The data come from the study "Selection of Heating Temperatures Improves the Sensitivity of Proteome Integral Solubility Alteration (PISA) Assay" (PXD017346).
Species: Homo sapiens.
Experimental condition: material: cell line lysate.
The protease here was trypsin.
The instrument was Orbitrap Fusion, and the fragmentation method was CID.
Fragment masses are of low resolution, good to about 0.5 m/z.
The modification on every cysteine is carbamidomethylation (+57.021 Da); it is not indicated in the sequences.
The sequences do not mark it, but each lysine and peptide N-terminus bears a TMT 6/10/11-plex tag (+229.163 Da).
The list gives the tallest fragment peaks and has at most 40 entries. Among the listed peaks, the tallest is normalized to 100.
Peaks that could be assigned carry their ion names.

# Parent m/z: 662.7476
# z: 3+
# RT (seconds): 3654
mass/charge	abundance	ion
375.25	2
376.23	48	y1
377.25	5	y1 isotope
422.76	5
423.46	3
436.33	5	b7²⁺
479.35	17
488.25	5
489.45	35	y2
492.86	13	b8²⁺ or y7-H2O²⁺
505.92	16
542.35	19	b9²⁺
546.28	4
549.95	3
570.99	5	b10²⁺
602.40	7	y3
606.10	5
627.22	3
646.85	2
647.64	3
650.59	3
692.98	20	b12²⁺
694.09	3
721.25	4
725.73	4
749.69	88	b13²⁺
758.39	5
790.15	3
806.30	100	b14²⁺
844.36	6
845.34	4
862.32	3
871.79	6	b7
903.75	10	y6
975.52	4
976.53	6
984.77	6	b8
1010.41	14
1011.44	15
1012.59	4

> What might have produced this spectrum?
#1 SVTAGIIIVGDEILK | 99%

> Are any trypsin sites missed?
No missed sites.

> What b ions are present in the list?
b7, b8, b9, b10, b12, b13 and b14.

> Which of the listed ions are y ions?
y1, y2, y3 and y6.